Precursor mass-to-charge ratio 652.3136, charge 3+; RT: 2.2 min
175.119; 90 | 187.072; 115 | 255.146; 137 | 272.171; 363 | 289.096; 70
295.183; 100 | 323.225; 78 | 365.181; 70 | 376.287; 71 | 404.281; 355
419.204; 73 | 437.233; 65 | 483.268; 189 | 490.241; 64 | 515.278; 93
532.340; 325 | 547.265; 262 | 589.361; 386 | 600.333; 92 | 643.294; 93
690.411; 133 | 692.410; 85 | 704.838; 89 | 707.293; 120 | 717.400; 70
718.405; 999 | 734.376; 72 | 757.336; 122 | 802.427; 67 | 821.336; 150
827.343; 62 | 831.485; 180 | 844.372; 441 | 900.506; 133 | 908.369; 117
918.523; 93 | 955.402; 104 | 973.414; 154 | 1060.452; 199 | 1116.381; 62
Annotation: 175.119 = y1, 187.072 = internal GE, 255.146 = y2-NH3, 272.171 = y2, 289.096 = internal C[Carbamidomethyl]GA, 376.287 = a1, 404.281 = b1, 419.204 = y3, 483.268 = y5-CH4SO, 490.241 = y4, 532.340 = b2, 547.265 = y5, 589.361 = b3, 643.294 = y6-CH4SO, 690.411 = a4, 707.293 = y6, 718.405 = b4, 757.336 = y7-CH4SO, 821.336 = y7, 831.485 = b5, 844.372 = y8-CH4SO, 900.506 = b6-H2O, 908.369 = y8, 918.523 = b6, 973.414 = y9-CH4SO
ID: [TMTpro]-VQGELSESNC[Carbamidomethyl]GAM[Oxidation]PR (near certain, 99%)
PTMs: a TMTpro tag on the N-terminus, carbamidomethylation on C10 and oxidation on M13
Chemical formula: C72[13C]7H132N22[15N]2O29S2
Precursor error: -1.0 ppm
Backbone bonds with an ion: 14 of 14
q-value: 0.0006
Source protein: Contactin-associated protein 1 (CNTNAP1, P78357)
Taxon: Homo sapiens
Measured neutral mass: 1953.919 Da

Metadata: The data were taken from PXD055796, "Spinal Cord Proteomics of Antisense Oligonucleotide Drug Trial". Taxon: Homo sapiens. Sample details: run type: fraction series; material: spinal cord tissue; extract: high-pH reversed-phase peptide fraction; fraction: 43. For digestion, trypsin was used. Setup: Orbitrap Astral, HCD.